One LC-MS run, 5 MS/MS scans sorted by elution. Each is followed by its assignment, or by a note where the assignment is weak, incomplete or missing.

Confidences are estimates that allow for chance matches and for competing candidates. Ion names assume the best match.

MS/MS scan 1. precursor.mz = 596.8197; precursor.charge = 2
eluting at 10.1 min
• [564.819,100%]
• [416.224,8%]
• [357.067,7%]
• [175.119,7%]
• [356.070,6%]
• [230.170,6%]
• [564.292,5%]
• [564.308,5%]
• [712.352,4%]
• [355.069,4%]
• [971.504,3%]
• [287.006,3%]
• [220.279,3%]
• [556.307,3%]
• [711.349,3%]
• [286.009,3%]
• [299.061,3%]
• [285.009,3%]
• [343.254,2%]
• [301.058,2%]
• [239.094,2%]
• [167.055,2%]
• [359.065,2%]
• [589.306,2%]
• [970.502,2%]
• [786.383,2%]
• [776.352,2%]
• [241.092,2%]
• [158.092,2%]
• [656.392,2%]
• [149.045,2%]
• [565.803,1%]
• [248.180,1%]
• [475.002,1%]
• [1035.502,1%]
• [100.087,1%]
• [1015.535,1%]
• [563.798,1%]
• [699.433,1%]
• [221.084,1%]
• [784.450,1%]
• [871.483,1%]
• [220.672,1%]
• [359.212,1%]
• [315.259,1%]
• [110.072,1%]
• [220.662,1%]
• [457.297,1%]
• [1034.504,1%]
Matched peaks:
564.819	precursor-CH4SO²⁺
175.119	y1
230.170	cleaved tag
343.254	b1
786.383	y7-CH4SO
158.092	y1-NH3
656.392	b4
784.450	b5
871.483	b6
315.259	a1
457.297	b2
Ranking:
- (+229.16)-LNAQQSM(+15.99)R (prob. 90%)
Precursor error: +1.3 ppm
Intensity explained: 56%

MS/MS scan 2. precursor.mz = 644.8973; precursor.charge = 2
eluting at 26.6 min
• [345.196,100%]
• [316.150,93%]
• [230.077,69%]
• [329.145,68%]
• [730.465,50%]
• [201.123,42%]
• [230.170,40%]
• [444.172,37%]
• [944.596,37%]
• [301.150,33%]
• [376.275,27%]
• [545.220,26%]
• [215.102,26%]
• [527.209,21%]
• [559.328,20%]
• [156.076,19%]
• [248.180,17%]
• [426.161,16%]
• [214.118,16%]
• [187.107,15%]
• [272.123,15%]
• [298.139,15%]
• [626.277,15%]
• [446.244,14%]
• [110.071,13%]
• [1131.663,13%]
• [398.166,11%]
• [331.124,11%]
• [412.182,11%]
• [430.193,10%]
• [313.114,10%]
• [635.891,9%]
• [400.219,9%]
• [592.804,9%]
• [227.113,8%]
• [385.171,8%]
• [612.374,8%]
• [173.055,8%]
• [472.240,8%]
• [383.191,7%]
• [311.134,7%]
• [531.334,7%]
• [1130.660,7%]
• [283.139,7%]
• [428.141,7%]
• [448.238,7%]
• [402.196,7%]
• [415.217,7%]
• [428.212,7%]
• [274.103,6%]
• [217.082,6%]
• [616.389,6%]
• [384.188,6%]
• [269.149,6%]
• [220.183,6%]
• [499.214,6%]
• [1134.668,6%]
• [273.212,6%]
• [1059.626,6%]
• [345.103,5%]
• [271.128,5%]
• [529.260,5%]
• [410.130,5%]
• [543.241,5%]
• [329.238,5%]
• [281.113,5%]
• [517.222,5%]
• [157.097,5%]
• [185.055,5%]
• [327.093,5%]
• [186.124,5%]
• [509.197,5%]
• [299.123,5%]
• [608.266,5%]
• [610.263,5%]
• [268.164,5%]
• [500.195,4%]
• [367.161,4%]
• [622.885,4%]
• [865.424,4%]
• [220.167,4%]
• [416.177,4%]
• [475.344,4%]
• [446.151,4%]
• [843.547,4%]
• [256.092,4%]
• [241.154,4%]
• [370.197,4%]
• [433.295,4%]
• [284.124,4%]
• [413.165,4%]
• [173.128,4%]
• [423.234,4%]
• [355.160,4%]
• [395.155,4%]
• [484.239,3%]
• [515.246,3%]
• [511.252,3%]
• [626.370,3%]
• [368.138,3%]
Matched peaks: nothing assigned
Ranking: no reliable match

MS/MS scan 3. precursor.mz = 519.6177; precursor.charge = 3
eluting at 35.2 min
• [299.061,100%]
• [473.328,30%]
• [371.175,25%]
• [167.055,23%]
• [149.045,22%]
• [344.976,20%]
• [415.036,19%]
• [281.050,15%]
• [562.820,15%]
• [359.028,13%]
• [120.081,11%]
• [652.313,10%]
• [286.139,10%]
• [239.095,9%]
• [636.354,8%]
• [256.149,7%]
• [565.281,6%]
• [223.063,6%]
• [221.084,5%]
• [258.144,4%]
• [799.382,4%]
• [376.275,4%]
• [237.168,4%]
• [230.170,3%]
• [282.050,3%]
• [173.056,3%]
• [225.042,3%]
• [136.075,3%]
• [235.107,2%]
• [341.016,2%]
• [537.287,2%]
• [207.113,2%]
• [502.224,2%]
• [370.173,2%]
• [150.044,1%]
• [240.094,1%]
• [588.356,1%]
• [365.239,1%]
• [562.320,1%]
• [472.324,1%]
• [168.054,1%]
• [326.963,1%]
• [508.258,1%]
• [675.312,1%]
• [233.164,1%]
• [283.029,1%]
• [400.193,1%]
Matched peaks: nothing assigned
Ranking: no reliable match

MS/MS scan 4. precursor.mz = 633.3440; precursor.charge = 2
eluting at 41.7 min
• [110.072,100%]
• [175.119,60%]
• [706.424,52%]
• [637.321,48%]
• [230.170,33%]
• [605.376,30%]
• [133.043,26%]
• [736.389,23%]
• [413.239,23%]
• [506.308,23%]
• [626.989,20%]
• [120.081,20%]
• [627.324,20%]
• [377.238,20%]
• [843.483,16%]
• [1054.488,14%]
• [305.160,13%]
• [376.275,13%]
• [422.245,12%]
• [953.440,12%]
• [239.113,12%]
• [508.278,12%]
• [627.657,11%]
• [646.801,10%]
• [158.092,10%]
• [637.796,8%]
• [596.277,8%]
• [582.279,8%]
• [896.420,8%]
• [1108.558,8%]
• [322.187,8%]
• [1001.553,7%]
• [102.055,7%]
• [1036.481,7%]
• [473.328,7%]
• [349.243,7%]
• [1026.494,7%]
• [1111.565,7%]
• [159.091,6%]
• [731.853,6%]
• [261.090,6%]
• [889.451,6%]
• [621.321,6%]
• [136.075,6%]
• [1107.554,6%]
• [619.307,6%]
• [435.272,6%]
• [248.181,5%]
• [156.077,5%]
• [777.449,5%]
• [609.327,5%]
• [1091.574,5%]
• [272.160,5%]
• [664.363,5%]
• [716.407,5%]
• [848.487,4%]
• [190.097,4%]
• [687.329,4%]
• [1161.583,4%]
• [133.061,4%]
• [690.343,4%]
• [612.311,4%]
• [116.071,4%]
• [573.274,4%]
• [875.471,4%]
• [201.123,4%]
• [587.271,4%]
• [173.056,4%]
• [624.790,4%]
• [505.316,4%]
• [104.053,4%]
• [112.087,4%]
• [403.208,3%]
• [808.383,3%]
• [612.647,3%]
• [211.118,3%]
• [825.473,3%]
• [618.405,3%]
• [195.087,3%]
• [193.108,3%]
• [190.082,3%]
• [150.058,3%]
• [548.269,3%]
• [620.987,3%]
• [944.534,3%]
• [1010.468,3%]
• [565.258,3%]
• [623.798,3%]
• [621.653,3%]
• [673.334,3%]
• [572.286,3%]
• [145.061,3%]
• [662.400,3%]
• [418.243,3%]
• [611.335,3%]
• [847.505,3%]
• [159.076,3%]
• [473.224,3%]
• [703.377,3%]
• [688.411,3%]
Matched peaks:
175.119	y1
230.170	cleaved tag
120.081	Imm-F
377.238	b1
158.092	y1-NH3
349.243	a1
159.091	Imm-W
889.451	y7
777.449	b4
1091.574	b7
664.363	b3
848.487	b5
112.087	Imm-R-NH3
703.377	y6
Ranking:
- (+229.16)-FWTLAQDR (prob. 80%)
Probably co-isolated: (+229.16)-FMEVC(+57.02)GTHTVAIFR, 3+, precursor 632.99. Ions: y2 322.187, y3 435.272, y4 506.308, b2 508.278, y5 605.376, b3 637.321, y6 706.424, b4 736.389, y7 843.483, b5 896.420, y8 944.534, b6 953.440, y9 1001.553, b7 1054.488, y10 1161.583

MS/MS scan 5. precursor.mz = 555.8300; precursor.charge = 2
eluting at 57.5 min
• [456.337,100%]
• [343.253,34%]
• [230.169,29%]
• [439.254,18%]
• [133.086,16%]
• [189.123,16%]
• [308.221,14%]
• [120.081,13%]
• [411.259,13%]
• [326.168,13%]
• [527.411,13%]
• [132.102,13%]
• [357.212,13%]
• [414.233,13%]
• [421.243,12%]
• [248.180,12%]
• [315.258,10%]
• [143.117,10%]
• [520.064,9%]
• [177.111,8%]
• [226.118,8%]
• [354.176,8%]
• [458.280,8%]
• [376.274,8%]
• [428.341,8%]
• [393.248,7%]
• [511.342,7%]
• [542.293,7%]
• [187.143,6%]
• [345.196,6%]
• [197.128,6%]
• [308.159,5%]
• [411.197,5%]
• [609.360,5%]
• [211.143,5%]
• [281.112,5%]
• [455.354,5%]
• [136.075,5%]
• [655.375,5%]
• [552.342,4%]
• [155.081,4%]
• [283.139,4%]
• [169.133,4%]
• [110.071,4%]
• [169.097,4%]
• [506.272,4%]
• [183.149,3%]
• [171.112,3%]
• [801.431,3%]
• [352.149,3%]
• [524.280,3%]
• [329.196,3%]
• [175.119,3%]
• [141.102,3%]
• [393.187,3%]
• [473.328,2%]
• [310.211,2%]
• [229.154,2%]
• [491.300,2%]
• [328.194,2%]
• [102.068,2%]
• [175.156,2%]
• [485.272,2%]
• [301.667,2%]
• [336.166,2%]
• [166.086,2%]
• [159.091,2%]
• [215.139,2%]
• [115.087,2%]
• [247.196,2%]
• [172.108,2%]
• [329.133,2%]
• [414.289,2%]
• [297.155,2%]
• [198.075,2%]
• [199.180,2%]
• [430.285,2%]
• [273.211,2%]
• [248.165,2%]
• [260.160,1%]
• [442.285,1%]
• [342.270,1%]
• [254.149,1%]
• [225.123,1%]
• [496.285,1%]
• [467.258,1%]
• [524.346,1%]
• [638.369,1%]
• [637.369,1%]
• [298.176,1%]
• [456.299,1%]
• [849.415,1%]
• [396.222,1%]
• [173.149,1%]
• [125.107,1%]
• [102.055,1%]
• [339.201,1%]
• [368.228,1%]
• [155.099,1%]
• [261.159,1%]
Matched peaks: nothing assigned
Ranking: unknown

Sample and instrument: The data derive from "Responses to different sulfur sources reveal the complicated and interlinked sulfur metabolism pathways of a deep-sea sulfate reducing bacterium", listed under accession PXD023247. The sample was obtained from Oceanidesulfovibrio marinus. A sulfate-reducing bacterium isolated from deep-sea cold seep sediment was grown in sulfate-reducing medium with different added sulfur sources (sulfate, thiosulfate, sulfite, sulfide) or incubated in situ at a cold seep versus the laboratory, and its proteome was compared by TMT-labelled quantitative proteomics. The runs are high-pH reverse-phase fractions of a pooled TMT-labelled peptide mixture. Sample conditions: run type: fraction series; strain: CS1; material: cells. For digestion, trypsin was used. Fragment spectra were generated by HCD and measured on Q Exactive Plus.